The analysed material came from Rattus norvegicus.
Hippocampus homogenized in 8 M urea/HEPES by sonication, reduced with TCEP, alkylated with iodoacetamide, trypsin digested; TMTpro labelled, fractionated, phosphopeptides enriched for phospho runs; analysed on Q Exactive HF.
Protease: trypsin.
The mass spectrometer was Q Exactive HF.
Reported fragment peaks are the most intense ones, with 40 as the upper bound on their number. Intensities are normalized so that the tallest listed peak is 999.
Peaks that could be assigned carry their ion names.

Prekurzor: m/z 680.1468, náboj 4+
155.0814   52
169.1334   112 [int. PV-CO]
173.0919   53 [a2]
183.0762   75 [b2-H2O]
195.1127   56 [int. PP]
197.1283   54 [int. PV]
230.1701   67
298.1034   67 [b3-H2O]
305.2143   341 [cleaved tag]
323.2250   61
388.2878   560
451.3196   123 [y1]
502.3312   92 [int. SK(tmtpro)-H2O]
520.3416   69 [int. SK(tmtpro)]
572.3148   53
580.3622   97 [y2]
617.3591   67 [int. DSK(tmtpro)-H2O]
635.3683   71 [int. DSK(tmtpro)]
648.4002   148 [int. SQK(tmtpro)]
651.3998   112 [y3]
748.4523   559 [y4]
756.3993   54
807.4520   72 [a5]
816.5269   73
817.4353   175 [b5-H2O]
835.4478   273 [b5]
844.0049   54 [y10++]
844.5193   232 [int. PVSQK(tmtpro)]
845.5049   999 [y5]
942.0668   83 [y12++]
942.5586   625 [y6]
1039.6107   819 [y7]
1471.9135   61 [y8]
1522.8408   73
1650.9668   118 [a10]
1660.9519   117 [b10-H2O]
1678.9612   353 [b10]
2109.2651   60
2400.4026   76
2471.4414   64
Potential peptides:
  EADSK(tmtpro)PVSQK(tmtpro)PPPPAEK(tmtpro) (prob. 99%)
Mods: a TMTpro tag on K5, a TMTpro tag on K10 and a TMTpro tag on K17 | Calculated mass: 2716.5581 Da | Matched intensity: 84% | Bonds covered: 10 of 16 | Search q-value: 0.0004 | Precursor neutral mass: 2716.558 Da | Order taken from the database: E1-K5, P6-V7, S8-Q9